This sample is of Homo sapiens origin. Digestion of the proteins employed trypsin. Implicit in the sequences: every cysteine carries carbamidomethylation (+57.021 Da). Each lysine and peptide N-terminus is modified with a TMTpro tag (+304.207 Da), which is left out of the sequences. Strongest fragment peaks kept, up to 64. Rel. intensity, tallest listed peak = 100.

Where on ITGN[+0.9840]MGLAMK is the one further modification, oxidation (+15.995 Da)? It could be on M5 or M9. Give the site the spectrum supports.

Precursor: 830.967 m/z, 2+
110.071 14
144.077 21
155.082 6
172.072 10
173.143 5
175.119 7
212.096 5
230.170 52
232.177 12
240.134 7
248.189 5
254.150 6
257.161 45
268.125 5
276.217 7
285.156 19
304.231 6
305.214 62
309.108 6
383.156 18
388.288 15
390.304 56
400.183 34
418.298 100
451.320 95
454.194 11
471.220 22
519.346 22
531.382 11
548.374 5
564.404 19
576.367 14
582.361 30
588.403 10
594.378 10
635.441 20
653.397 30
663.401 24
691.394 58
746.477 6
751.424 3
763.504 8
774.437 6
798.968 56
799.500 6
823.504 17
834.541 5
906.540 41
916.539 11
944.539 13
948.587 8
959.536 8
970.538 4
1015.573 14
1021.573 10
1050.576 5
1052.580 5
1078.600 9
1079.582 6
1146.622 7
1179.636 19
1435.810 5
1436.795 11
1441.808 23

Supporting ion data: y2 at 582.361, y3 at 653.397 and y5 at 823.504. Fit: M5, not M9. The site of modification is M5; the peptide is ITGN[+0.9840]M[+15.9949]GLAMK.

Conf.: very strong, 99%
Assignments:
305.214: intact tag
390.304: a1
418.298: b1
451.320: y1
519.346: b2
548.374: a3
576.367: b3
582.361: y2
653.397: y3
663.401: a4
691.394: b4
798.968: precursor-CH4SO 2+
823.504: y5
906.540: y6-CH4SO
944.539: b7-CH4SO
970.538: y6
1015.573: b8-CH4SO
1021.573: y7-CH4SO
1079.582: b8
1146.622: b9-CH4SO
1179.636: y9-CH4SO